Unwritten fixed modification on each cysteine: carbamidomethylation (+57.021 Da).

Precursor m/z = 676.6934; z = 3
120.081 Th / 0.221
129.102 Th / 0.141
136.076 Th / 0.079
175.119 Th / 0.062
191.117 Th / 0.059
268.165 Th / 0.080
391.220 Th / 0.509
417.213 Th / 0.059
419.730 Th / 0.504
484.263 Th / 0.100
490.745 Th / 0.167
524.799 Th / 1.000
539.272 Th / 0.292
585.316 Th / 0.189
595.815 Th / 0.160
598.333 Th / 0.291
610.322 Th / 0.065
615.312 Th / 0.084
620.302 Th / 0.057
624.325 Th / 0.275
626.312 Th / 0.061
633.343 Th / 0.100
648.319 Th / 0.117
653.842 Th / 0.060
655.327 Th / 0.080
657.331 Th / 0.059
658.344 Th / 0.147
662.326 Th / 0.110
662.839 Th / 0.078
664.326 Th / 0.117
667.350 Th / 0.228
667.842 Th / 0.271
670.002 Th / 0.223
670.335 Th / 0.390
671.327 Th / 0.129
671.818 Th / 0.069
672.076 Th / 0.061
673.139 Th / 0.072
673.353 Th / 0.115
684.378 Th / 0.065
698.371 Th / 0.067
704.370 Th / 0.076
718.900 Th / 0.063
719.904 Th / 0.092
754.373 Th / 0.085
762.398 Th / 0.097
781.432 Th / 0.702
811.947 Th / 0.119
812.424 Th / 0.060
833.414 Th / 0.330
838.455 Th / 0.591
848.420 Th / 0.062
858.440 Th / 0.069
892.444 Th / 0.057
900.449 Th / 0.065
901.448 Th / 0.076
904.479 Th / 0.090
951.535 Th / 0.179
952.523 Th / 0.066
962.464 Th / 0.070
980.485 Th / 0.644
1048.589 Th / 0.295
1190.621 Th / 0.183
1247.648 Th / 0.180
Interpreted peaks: 175.119 = y1 +R; 484.263 = y4 +TAH; 585.316 = y5 +T; 684.378 = y6 +V; 781.432 = y7 +P; 391.220 = y7(2+); 838.455 = y8 +G; 419.730 = y8(2+); 951.535 = y9 +L; 1048.589 = y10 +P; 524.799 = y10(2+); 598.333 = y11(2+) +F; 698.371 = y13(2+) +AE; 762.398 = y14(2+) +Q; 633.343 = b6; 704.370 = b7 +A; 833.414 = b8 +E; 417.213 = b8(2+); 980.485 = b9 +F; 490.745 = b9(2+); 539.272 = b10(2+) +P; 1190.621 = b11 +L; 595.815 = b11(2+); 1247.648 = b12 +G; 624.325 = b12(2+); 667.350 = y6-NH3; 653.842 = y12-H2O(2+); 962.464 = b9-H2O; 268.165 = internal-PLG; 120.081 = F immonium; 136.076 = Y immonium
Best hit: GYGKVQAEFPLGPVTTAHR
Estimated confidence: 99%
Runners-up: none close
Modifications: none
Explained intensity: 70%
Cleavages seen: 12 of 18
Measured neutral mass: 2027.058 Da

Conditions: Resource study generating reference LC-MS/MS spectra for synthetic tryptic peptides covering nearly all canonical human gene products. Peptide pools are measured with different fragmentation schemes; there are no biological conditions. Sample details: run type: standard. Fragmentation used: HCD. Source: synthetic peptides.